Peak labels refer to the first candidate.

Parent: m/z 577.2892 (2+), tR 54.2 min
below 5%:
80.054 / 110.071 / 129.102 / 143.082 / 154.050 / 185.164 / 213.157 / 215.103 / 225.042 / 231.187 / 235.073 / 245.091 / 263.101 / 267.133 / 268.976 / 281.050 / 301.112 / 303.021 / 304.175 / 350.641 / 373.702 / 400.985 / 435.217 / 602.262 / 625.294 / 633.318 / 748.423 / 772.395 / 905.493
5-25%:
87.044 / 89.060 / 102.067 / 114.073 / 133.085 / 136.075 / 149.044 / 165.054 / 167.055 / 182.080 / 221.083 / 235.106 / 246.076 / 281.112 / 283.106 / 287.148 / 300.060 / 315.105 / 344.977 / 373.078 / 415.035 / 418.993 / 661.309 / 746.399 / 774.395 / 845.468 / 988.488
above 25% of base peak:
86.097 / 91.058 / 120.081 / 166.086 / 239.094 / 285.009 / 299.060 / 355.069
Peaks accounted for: 166.086: y1, 281.112: y2, 304.175: b2, 435.217: b3, 661.309: b5, 774.395: b6, 988.488: b8, 263.101: y2-H2O, 287.148: b2-NH3, 633.318: a5, 746.399: a6, 86.097: imm. L/I, 120.081: imm. F
Call: FRMPELVDF - 99%
PTMs: none
Formula: C54H80N12O14S
Precursor error: +0.1 ppm
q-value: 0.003
Order not fixed by the main ion series: F1-R2, P4-E5

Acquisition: Source organism: Homo sapiens. The sample: material: kidney tumour tissue; clinical group: renal cell carcinoma; extract: HLA class I immunopeptides (W6/32 immunoprecipitation); fraction: 9. Take into account that no protease digestion was applied to these peptides. The instrument in this experiment was Q Exactive HF.